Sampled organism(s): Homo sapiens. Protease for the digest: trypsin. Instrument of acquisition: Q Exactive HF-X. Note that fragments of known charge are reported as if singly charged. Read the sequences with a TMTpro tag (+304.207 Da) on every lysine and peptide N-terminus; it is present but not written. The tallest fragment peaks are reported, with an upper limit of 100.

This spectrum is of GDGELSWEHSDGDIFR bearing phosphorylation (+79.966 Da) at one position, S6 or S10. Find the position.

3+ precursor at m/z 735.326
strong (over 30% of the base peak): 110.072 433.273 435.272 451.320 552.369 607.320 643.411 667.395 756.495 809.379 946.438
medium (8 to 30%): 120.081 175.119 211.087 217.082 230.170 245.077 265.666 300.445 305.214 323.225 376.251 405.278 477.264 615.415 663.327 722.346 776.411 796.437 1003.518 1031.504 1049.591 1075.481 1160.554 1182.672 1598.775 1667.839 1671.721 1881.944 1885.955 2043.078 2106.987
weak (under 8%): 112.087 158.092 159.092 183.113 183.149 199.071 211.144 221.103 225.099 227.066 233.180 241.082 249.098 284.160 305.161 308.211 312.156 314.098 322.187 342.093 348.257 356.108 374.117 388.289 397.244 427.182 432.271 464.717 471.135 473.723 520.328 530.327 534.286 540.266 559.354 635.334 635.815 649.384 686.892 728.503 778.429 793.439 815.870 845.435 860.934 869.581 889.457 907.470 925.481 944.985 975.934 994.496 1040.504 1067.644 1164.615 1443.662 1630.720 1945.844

y7 at 809.379, y8 at 946.438 and y9 at 1075.481 can be explained by S6 but not by S10. The modification is assigned to S6: GDGELS(+79.97)WEHSDGDIFR.

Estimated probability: 0.99
Fragment assignments: 110.072 -> immonium H | 112.087 -> immonium R-NH3 | 120.081 -> immonium F | 158.092 -> y1-NH3 | 159.092 -> immonium W | 175.119 -> y1 | 305.161 -> y2-NH3 | 305.214 -> tag ion | 322.187 -> y2 | 435.272 -> y3 | 464.717 -> y8-H2O(2+) | 473.723 -> y8(2+) | 477.264 -> b2 | 534.286 -> b3 | 607.320 -> y5 | 635.334 -> a4 | 663.327 -> b4 | 722.346 -> y6 | 776.411 -> b5 | 809.379 -> y7 | 845.435 -> b6-H3PO4 | 946.438 -> y8 | 1031.504 -> b7-H3PO4 | 1075.481 -> y9 | 1160.554 -> b8-H3PO4 | 1443.662 -> y12-H3PO4 | 1671.721 -> b13-H3PO4